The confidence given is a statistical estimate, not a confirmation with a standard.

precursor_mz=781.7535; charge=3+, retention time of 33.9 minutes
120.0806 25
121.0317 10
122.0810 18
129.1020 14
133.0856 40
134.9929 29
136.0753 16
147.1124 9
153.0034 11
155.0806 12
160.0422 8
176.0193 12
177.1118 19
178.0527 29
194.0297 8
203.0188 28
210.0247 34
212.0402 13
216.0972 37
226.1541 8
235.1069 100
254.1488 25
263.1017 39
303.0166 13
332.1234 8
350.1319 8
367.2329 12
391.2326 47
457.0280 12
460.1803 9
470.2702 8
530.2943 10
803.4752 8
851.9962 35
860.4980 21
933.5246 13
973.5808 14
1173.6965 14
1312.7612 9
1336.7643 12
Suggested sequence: DFSQYPGVLYSLLGGNKLPFK
Probability: 99%
Alternative assignments: nothing close
Modified residues: none | Theoretical neutral mass: 2342.2311 Da | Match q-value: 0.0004 | From protein: Cholesterol side-chain cleavage enzyme, mitochondrial (Cyp11a1, Q9QZ82) | Observed mass: 2342.239 Da | Residues whose order the peaks leave open: D1-F2, P6-L9, S11-L12, G15-L18, P19-F20
Identified fragments: a2 (235.11), y3 (391.23), b2 (263.10), int(SQ) (216.10), y16 2+ (852.00), immonium F (120.08), int(PGV) (254.15), y8 (860.50), immonium Y (136.08), y1-H2O (129.10), y11 (1173.70), y9 (973.58), y17 2+ (933.52), y12 (1336.76), int(PGVL) (367.23), int(PG) (155.08), int(PGVLY) (530.29), b4-H2O (460.18), y1 (147.11), b3-H2O (332.12), b3 (350.13), y7 (803.48)

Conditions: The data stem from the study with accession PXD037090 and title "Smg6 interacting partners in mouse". The biological material was derived from Mus musculus. Conditions of this sample: material: testis lysate; treatment: immunoprecipitation with anti-SMG7. The proteins were cleaved with trypsin. Instrument: LTQ Orbitrap Elite; fragmentation: HCD.